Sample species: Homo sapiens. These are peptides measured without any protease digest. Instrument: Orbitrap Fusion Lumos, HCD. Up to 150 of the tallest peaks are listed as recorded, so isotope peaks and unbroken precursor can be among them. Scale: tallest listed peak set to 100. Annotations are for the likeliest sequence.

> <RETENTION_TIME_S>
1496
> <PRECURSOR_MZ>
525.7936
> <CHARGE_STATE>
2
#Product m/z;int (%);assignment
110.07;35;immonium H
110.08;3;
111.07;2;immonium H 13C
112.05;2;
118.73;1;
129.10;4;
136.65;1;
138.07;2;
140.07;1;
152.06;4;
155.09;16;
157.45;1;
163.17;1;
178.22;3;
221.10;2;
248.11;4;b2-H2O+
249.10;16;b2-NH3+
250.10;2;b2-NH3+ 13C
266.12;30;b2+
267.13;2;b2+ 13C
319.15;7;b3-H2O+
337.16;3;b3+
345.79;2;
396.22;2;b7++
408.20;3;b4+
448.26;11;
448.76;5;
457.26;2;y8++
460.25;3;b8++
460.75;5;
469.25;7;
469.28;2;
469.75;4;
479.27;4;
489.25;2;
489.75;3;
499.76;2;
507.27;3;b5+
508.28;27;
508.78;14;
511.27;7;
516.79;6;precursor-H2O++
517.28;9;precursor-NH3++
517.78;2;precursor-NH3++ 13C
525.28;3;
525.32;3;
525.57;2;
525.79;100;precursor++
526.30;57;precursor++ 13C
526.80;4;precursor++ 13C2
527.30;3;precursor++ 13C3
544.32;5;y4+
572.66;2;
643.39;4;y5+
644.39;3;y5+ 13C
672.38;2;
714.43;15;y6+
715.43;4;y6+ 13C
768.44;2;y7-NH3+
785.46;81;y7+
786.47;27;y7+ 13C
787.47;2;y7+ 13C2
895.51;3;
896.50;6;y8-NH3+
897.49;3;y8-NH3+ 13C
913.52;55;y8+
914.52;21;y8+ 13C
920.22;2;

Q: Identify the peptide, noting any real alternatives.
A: HQAAVRQQL (confidence 0.99)

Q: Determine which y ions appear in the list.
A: y4, y5, y6, y7 and y8.